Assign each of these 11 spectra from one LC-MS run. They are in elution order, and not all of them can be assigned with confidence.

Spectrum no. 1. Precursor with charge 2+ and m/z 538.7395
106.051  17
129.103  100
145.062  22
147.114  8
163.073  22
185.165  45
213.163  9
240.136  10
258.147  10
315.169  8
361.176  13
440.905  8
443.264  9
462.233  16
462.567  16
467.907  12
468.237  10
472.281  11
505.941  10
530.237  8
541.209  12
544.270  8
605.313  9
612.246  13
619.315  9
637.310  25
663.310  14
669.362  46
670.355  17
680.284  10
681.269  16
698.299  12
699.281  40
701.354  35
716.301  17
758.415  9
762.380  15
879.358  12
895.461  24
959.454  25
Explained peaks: 106.051 y1+ +S | 163.073 y2+ +G | 361.176 y4+ +PT | 716.301 b6+ | 145.062 y2-H2O+ | 541.209 b4-NH3+ | 612.246 b5-NH3+ | 698.299 b6-H2O+ | 699.281 b6-NH3+
Call: QYEHASPTGS (70%) or something unlisted (30%)
Neutral mass: 1075.464 Da

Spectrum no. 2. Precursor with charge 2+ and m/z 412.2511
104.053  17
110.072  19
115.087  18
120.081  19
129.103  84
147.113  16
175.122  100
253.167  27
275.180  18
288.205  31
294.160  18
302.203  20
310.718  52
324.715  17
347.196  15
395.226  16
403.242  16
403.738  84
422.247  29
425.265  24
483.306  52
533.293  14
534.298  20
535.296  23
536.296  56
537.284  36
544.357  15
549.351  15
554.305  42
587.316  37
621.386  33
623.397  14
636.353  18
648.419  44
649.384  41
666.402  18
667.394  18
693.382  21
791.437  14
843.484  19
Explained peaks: none made
Call: no peptide assigned
Neutral mass: 822.488 Da

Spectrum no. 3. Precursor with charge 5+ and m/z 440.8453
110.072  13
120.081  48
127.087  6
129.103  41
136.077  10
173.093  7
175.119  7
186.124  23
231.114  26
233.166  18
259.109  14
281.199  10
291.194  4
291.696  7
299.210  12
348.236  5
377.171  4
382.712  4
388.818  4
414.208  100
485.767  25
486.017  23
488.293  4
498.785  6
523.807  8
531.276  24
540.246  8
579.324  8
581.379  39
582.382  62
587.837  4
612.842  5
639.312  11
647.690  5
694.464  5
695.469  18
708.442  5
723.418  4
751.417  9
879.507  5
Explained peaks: none made
Call: no reliable match
Neutral mass: 2199.190 Da

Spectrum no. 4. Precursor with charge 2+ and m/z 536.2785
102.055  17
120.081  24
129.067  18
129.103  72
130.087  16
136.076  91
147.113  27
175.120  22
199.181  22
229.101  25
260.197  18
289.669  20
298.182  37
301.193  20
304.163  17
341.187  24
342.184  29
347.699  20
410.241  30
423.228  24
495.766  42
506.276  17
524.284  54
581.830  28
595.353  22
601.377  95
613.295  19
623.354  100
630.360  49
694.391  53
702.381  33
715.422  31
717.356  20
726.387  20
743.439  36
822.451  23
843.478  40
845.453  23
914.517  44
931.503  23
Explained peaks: none made
Call: no confident match
Neutral mass: 1070.542 Da

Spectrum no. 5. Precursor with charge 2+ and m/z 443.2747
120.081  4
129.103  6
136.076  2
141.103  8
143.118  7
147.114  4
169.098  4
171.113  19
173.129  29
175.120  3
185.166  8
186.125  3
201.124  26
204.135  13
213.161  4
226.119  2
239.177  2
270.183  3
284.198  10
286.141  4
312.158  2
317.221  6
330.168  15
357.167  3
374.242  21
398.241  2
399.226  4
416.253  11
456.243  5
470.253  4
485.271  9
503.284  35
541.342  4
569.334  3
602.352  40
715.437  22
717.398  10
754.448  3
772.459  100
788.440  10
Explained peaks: 147.114 y1+ +K | 374.242 y3+ +NI | 602.352 y5+ +DI | 772.459 y6+ +K[Acetyl] | 284.198 b2+ +LK[Acetyl] | 399.226 b3+ +D | 129.103 y1-H2O+ | 754.448 y6-H2O+ | 456.243 internal DINI | 143.118 imm. K(ac)
Call: LK[Acetyl]DINIK (80%) or something unlisted (20%)
Neutral mass: 884.535 Da

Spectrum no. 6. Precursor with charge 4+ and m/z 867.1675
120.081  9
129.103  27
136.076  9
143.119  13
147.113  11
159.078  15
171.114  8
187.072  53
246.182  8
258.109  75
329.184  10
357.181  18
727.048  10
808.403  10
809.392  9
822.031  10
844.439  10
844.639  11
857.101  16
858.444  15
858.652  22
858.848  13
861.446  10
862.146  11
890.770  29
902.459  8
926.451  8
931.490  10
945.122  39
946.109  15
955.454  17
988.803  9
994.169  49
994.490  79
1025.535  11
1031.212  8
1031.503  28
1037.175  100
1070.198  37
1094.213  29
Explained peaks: 147.113 y1+ +K | 246.182 y2+ +V | 890.770 y24+++ | 945.122 y25+++ +Y | 1037.175 y27+++ +EF | 1070.198 y28+++ +V | 187.072 b2+ +DA | 258.109 b3+ +A | 357.181 b4+ +V | 129.103 y1-H2O+ | 159.078 a2+ | 329.184 a4+ | 143.119 internal AV-CO | 171.114 internal AV | 120.081 imm. F | 136.076 imm. Y
Call: DAAVEFYTFEDEPGRDAFRHSAAHVMAQAVK (60%) or something unlisted (40%)
Neutral mass: 3464.641 Da

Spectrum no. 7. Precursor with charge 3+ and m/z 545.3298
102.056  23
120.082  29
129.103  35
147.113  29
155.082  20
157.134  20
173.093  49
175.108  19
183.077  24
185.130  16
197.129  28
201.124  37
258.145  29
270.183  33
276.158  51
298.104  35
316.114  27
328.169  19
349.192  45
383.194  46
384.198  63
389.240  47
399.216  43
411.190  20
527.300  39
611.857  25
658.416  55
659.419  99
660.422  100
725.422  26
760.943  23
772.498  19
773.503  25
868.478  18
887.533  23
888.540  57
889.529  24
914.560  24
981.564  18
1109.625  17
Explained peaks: 147.113 y1+ +K | 868.478 y6+ | 981.564 y7+ +L | 1109.625 y8+ +Q | 611.857 y9++ +L | 725.422 y11++ +NI | 760.943 y12++ +A | 185.130 b2+ +LA | 129.103 y1-H2O+ | 157.134 a2+ | 102.056 imm. E
Call: LANILQLHIWERK (90%)
Calculated monoisotopic mass: 1632.9464 Da
Explained intensity: 18%
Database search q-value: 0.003
Neutral mass: 1632.968 Da
Residues the ladder does not order: N3-I4, H8-R12

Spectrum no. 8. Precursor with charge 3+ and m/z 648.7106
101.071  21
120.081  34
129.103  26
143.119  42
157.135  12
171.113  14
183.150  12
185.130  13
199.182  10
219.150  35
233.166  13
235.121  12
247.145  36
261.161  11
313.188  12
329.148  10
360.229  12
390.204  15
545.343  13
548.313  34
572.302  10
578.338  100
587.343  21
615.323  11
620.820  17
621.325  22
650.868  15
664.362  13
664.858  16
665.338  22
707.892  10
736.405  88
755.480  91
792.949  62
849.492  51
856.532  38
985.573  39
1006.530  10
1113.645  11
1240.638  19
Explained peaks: 650.868 y13++ | 707.892 y14++ +N | 736.405 y15++ +G | 792.949 y16++ +I | 849.492 y17++ +I | 247.145 b2+ +FV | 360.229 b3+ +I | 219.150 a2+ | 120.081 imm. F
Call: FVIIGNSAAGVAAVETLRR (90%)
Calculated monoisotopic mass: 1943.0952 Da
Explained intensity: 32%
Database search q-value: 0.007
Protein: Pyridine nucleotide-disulphide oxidoreductase (SAMN02745219_00174, A0A1M6AKN4)
Neutral mass: 1943.110 Da
Residues the ladder does not order: F1-V2, S7-R19

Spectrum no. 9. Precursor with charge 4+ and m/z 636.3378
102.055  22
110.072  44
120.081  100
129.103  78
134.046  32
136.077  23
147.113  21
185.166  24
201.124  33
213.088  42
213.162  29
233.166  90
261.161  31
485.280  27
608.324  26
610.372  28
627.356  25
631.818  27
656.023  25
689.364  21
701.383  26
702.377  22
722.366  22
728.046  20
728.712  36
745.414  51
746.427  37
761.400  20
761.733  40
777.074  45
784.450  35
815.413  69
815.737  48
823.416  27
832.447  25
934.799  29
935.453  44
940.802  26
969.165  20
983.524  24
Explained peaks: none made
Call: no confident match
Neutral mass: 2541.322 Da

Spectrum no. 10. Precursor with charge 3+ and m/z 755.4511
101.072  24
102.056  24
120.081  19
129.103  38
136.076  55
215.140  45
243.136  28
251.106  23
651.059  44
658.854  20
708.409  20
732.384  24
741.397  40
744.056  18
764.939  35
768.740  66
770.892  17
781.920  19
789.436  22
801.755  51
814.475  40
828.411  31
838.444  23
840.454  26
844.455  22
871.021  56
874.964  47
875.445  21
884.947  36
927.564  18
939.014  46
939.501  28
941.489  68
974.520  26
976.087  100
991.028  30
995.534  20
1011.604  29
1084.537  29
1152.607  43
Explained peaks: none made
Call: no peptide assigned
Neutral mass: 2263.331 Da

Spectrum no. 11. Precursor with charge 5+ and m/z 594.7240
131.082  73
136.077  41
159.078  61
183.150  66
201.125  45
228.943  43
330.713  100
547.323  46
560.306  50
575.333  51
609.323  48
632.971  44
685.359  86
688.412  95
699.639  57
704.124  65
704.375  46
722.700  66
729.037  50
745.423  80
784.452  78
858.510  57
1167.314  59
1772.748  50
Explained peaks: none made
Call: unknown
Neutral mass: 2968.584 Da

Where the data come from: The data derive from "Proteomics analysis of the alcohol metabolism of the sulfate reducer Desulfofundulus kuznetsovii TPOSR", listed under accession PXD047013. The sample analysed here came from Desulfofundulus sp. TPOSR. The sample: strain: TPOSR (DSM 110707); genome: GCF_011393055.1; material: cells; treatment: lactate (20 mM) as electron donor; time: mid-exponential phase. The proteins underwent trypsin digestion. MS/MS on Orbitrap Exploris 480, fragmentation by HCD.